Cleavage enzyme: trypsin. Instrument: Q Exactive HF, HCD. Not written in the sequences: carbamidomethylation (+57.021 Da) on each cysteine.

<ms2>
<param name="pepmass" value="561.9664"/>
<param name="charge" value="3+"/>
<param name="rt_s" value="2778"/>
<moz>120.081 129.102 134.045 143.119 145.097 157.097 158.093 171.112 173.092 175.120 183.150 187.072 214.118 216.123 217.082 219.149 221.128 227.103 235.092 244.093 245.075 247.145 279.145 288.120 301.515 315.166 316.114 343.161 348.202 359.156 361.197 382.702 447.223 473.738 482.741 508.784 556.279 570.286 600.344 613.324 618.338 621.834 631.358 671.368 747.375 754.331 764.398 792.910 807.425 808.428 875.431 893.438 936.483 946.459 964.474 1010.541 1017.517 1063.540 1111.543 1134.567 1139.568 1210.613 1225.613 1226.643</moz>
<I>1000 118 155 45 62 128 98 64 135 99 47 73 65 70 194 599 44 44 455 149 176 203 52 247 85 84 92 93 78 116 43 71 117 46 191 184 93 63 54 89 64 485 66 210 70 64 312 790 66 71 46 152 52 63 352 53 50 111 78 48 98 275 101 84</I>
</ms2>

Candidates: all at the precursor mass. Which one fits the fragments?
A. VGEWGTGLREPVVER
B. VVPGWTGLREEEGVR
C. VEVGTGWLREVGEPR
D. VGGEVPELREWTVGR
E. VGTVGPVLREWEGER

D, namely VGGEVPELREWTVGR. Matches (b and y ions) = 4 for A, 2 for B, 3 for C, 11 for D and 4 for E.

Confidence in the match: high
Fragment matches: 792.910 -> y14²⁺; 621.834 -> y10²⁺; 764.398 -> y13²⁺; 671.368 -> y11²⁺; 508.784 -> y8²⁺; 244.093 -> internal-GGE; 157.097 -> b2; 129.102 -> a2; 175.120 -> y1; 158.093 -> y1-NH3; 343.161 -> b4; 613.324 -> y10-NH3²⁺; 315.166 -> a4; 747.375 -> y6; 214.118 -> b3; 618.338 -> y5